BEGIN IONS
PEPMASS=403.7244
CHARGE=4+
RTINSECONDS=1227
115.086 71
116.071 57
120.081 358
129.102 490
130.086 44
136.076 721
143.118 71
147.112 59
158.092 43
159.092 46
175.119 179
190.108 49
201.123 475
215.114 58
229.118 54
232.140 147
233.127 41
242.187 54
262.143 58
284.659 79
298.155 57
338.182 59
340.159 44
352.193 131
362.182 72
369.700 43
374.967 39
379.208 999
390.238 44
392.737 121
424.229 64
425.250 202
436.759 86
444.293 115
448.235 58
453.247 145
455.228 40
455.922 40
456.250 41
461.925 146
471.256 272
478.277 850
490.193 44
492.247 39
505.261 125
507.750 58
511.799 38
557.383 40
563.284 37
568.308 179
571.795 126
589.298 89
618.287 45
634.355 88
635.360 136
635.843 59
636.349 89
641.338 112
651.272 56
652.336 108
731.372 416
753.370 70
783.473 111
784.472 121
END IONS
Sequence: DLLKKGGFTFDKDK (99%)
Modified residues: none
Share of listed intensity explained: 28%
Cleavages seen: 11 of 13
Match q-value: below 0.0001
From protein: Carboxyl-terminal protease (Amuc_1631, B2UM07)
Position in protein: 134-147
Species: Akkermansia muciniphila
Precursor neutral mass: 1610.868 Da
Order not fixed by the main ion series: G6-F8
Peak annotations:
- 129.102: y1-H2O
- 201.123: a2
- 120.081: imm. F
- 461.925: y12^3+
- 571.795: y10^2+
- 505.261: y4
- 652.336: y5
- 636.349: y11^2+ 13C
- 753.370: y6
- 424.229: y11^3+
- 147.112: y1
- 635.843: y11^2+
- 262.143: y2
- 507.750: y9^2+
- 229.118: b2
- 130.086: y1-NH3
- 390.238: y3
- 492.247: int(TFDK)
- 374.967: y13^4+
- 563.284: y10-NH3^2+
Another precursor seems to contribute: LKGGDPYVFGR/3 at m/z 403.55, with y1 175.119, y2 232.140, b2 242.187, y3 379.208, b5 471.256, y4 478.277, b6 568.308, y5 641.338, b7 731.372

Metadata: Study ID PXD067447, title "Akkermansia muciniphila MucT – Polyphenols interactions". Source species: Akkermansia muciniphila ATCC BAA-835. The peptides result from digestion with trypsin. Fragment spectra were generated by HCD and measured on Orbitrap Exploris 480.